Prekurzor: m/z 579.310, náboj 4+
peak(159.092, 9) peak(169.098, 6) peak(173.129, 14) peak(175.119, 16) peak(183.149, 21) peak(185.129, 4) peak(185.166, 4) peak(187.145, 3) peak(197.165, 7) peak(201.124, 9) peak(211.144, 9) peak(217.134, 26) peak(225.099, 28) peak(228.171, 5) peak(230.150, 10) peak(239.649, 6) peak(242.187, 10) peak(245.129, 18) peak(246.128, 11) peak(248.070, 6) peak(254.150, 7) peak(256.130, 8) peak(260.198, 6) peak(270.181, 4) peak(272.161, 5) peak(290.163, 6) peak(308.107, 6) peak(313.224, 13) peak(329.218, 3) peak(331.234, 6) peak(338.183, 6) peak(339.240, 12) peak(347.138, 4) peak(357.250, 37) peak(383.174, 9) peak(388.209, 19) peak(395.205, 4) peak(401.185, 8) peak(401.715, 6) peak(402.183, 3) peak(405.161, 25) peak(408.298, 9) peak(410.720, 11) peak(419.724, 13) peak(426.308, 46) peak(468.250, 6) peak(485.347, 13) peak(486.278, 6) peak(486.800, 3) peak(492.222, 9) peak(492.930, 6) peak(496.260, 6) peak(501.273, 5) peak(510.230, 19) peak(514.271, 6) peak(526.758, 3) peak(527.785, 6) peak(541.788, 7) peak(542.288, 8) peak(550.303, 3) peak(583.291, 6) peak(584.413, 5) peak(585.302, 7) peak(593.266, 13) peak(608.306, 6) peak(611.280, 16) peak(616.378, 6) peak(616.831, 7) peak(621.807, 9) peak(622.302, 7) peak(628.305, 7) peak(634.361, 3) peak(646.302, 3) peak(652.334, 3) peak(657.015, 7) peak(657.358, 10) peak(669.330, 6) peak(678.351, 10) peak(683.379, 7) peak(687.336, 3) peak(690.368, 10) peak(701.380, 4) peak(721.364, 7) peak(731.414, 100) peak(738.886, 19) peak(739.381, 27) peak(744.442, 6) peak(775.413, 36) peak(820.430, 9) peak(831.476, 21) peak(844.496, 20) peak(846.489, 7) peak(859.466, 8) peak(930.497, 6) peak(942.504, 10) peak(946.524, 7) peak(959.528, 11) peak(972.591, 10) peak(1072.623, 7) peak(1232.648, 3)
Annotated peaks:
ion	m/z
b2	225.099
y2-18	242.187
y2	260.198
int. TKV	329.218
b3	338.183
y3-18	339.240
int. SC[Carbamidomethyl]V	347.138
y3	357.250
b4	395.205
int. C[Carbamidomethyl]LQ	402.183
int. PFC[Carbamidomethyl]	405.161
b8-18(2+)	410.720
b8(2+)	419.724
b9(2+)	468.250
y4	485.347
b5-18	492.222
y12(3+)	492.930
b5	510.230
b10(2+)	541.788
b10(2+) isotope	542.288
y5	584.413
b6-18	593.266
y10-17(2+)	608.306
b6	611.280
y10(2+)	616.831
b11(2+)	621.807
int. PFC[Carbamidomethyl]LQ	646.302
b12-18(2+)	669.330
b12(2+)	678.351
y11(2+)	690.368
b7-18	721.364
y12(2+)	738.886
b7	739.381
y6	744.442
b8-18	820.430
y7	831.476
y8-17	942.504
y8	959.528
y9	1072.623
y10	1232.648
Best hit: HSIGDTKVPFC[Carbamidomethyl]LQSC[Carbamidomethyl]VKPLK (confidence 99%)
Modifications: carbamidomethylation on C11 and carbamidomethylation on C15 | Formula: C102H168N28O29S2 | Intensity explained: 41% | Cleavages seen: 17 of 19 | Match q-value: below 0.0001 | Taxon: Mus musculus | Order taken from the database: H1-S2, L19-K20

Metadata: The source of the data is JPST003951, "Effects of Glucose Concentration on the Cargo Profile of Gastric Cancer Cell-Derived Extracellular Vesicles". Species sampled: Mus musculus. EVs isolated from conditioned media of GAN-KP cells; proteins analysed by LC-MS/MS on a Q Exactive and searched against SwissProt Mus musculus. Digest: trypsin. Instrument | Q Exactive.